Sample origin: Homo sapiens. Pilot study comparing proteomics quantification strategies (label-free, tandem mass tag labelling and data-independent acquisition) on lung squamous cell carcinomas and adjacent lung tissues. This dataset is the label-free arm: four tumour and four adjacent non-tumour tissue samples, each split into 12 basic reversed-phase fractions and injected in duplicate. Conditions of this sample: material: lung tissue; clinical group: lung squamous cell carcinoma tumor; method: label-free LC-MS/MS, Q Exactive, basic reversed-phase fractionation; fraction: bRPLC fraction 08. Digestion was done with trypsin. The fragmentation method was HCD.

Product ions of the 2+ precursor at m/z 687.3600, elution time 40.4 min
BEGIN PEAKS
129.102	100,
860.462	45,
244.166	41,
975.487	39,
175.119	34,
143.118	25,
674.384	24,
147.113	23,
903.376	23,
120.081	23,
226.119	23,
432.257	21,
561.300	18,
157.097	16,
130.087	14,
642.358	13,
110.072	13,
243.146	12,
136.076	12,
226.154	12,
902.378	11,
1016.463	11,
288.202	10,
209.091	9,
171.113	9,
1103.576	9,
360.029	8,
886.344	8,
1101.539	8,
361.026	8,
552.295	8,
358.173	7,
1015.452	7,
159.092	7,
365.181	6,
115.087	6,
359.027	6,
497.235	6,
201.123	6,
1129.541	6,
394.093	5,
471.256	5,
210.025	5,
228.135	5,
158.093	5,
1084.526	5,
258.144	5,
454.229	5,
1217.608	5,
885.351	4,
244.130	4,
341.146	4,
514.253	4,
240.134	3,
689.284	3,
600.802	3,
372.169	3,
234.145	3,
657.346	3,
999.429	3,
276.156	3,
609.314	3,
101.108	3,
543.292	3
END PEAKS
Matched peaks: [(101.11, "imm(K)"), (129.10, "a1"), (157.10, "b1"), (158.09, "y1-NH3"), (159.09, "imm(W)"), (175.12, "y1"), (201.12, "TV internal"), (240.13, "GTV-H2O internal"), (243.15, "a2"), (244.13, "KD internal"), (258.14, "GTV internal"), (358.17, "NKD internal"), (432.26, "y4"), (497.24, "b4-NH3"), (543.29, "y5-H2O"), (552.30, "y9++"), (561.30, "y5"), (600.80, "y10-NH3++"), (609.31, "y10++"), (674.38, "y6"), (860.46, "y7"), (975.49, "y8"), (1103.58, "y9")]
Possible peptides:
1) [Carbamyl]-INKDWLEGTVR: firm
Calculated monoisotopic mass: 1372.7099 Da
Matched intensity: 49%
Bonds covered: 8 of 10
Protein match: Neutrophil cytosol factor 4 (NCF4, Q15080)
Residues: 203-213
Order not fixed by the main ion series: G8-V10